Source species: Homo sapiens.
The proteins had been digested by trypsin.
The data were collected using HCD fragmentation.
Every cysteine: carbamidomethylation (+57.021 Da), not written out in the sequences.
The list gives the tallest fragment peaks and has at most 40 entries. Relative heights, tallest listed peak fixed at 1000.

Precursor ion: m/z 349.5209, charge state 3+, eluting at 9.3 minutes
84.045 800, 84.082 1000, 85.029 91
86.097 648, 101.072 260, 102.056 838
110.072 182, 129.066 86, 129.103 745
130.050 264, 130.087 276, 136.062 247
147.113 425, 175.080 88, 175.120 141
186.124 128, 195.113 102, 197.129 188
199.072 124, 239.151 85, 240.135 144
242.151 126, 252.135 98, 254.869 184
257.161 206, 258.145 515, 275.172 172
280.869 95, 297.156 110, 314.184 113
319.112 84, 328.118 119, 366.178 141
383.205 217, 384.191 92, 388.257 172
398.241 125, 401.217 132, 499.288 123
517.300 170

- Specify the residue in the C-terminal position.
  Residue: lysine (K).

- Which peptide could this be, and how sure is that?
  KGQSEEIQK (confidence 99%)

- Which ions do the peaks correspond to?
  84.045	E-H2O immonium
84.082	K-NH3 immonium
86.097	L/I immonium
101.072	Q immonium
102.056	E immonium
129.103	y1-H2O
130.087	y1-NH3
147.113	y1
186.124	b2
257.161	y2-H2O
258.145	y2-NH3
275.172	y2
297.156	b3-NH3
314.184	b3
383.205	b4-H2O
384.191	b4-NH3
388.257	y3
401.217	b4
499.288	y4-H2O
517.300	y4

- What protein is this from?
  Large ribosomal subunit protein eL24 (RPL24, P83731), residues 61 to 69.